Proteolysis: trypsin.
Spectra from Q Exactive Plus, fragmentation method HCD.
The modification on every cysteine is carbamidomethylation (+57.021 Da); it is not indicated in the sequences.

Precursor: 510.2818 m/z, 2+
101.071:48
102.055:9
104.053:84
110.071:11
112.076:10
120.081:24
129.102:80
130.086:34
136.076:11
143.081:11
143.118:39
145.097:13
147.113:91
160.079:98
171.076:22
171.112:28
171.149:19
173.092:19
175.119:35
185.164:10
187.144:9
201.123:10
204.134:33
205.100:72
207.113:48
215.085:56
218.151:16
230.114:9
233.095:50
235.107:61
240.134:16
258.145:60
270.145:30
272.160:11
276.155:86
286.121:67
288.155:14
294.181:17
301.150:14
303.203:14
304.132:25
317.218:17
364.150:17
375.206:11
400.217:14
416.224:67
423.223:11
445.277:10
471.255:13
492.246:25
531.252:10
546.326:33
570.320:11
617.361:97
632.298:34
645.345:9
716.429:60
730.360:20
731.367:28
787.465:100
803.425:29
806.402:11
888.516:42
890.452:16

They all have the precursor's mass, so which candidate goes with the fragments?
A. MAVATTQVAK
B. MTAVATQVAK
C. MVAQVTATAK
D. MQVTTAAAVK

MTAVATQVAK, labeled B. Count of matched b and y ions: 6 for A, 11 for B, 3 for C and 4 for D.

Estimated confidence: secure, 99%
Explained peaks:
* 101.071 = imm(Q)
* 104.053 = imm(M)
* 129.102 = y1-H2O
* 130.086 = y1-NH3
* 143.118 = internal AV-CO
* 145.097 = internal TA-CO
* 147.113 = y1
* 171.112 = internal AV
* 173.092 = internal TA
* 201.123 = y2-NH3
* 205.100 = a2
* 215.085 = b2-H2O
* 218.151 = y2
* 230.114 = internal TQ
* 233.095 = b2
* 272.160 = internal TAV
* 286.121 = b3-H2O
* 301.150 = internal ATQ
* 304.132 = b3
* 317.218 = y3
* 400.217 = internal VATQ
* 445.277 = y4
* 546.326 = y5
* 617.361 = y6
* 716.429 = y7
* 787.465 = y8
* 888.516 = y9